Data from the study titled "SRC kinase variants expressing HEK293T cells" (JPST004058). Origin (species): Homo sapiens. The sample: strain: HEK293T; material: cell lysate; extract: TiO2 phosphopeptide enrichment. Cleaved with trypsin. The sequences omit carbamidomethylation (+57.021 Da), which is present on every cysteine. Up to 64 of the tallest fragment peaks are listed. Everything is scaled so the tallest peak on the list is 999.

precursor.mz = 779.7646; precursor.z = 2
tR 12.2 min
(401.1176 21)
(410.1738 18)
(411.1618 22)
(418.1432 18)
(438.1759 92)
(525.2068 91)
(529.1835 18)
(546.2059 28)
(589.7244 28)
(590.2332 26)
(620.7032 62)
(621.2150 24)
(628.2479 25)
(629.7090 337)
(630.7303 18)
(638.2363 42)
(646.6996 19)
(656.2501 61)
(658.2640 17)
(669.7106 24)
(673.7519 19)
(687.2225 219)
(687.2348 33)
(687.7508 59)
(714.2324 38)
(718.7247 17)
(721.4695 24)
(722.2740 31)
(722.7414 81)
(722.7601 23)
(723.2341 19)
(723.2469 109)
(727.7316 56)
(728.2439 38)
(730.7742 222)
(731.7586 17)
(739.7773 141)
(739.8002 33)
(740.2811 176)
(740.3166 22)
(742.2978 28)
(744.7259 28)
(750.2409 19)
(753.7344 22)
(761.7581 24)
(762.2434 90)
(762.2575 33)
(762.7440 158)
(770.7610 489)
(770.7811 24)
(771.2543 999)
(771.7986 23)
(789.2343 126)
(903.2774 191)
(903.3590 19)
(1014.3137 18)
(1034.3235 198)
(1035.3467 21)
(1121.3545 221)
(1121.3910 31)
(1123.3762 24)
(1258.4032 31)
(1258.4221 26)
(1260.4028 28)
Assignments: y2 +Y[Phospho]R 418.1432, y3 +Q 546.2059, y4 +Y[Phospho] 789.2343, y5 +N 903.2774, y6 +M 1034.3235, y7 +S 1121.3545, y8 +H 1258.4032, y8^2 629.7090, y9^2 +D 687.2225, y10^2 +A 722.7414, b4 438.1759, b5 +S 525.2068, b6 +M 656.2501, y2-NH3 401.1176, y3-NH3 529.1835, y8-H2O^2 620.7032, y10-NH3^2 714.2324, b6-H2O 638.2363, b9-H2O 1123.3762, a6 628.2479, parent-H3PO4^2 730.7742, parent-H2O^2 770.7610, parent-NH3^2 771.2543, ADHS internal 411.1618, y10^2 13C 723.2469
Interpretation: NADHSMNY[Phospho]QY[Phospho]R
Match confidence: 99%
Mods: phosphorylation on Y8 and phosphorylation on Y10
Elemental formula: C58H85N19O26P2S
Monoisotopic mass: 1557.5109 Da
Precursor error: +2.4 ppm
Share of listed intensity explained: 72%
Protein's organism: Homo sapiens
Measured neutral mass: 1557.515 Da